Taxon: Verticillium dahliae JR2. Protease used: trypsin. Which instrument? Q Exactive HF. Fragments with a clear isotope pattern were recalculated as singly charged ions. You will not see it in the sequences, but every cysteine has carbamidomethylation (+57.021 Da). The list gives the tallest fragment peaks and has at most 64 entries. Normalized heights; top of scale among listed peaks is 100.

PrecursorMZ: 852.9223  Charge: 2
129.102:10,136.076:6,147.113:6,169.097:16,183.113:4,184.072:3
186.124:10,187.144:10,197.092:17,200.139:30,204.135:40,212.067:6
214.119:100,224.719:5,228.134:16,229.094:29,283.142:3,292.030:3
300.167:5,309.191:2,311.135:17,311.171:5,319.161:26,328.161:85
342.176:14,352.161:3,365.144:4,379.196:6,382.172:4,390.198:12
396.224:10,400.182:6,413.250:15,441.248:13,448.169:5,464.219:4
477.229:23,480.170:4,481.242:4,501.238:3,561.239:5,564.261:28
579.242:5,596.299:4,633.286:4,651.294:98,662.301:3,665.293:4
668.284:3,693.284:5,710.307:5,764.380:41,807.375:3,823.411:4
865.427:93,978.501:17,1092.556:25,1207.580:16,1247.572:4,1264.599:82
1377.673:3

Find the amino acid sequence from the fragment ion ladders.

Precursor m/z = 852.9223, charge = 2+, neutral mass = 1703.830 Da.

y ions read from the C-terminal end; the starting point is water plus a proton (19.018):
y1 147.113: +128.095 = K
y2 204.135: +57.022 = G
y3 319.161: +115.026 = D
y4 390.198: +71.037 = A
y5 477.229: +87.031 = S
y6 564.261: +87.032 = S
y7 651.294: +87.033 = S
y8 764.380: +113.086 = L/I
y9 865.427: +101.047 = T
y10 978.501: +113.074 = L/I
y11 1092.556: +114.055 = N
y12 1207.580: +115.024 = D
y13 1264.599: +57.019 = G
y14 1377.673: +113.074 = L/I
Whole peptide (MH+) minus the last y ion: 327.16 = an open gap

b series | from N-terminus | start H+ (1.007):
b2 214.119: +213.112 = possibly G + R, or N + V
b3 328.161: +114.042 = N
b4 441.248: +113.087 = L/I

Putting the steps together: (213.112 Da)NLGDNLTLSSSADGK. This is not a full sequence. Leu and Ile weigh the same, so both are written L.

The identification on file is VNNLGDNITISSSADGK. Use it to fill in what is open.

VN accounts for the 213.112 gap (calc. 213.111).
The whole peptide comes to 1703.833 Da, against 1703.830 measured.

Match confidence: very strong, 99%
Annotated peaks: 129.102 (y1-H2O) | 147.113 (y1) | 186.124 (a2) | 197.092 (b2-NH3) | 200.139 (int NL-CO) | 204.135 (y2) | 214.119 (b2) | 228.134 (int NL) | 229.094 (int NN) | 300.167 (a3) | 311.135 (b3-NH3) | 319.161 (y3) | 328.161 (b3) | 342.176 (int NNL) | 390.198 (y4) | 400.182 (int NLGD) | 413.250 (a4) | 441.248 (b4) | 477.229 (y5) | 481.242 (b5-NH3) | 564.261 (y6) | 633.286 (y7-H2O) | 651.294 (y7) | 710.307 (b7-NH3) | 764.380 (y8) | 865.427 (y9) | 978.501 (y10) | 1092.556 (y11) | 1207.580 (y12) | 1247.572 (y13-NH3) | 1264.599 (y13) | 1377.673 (y14)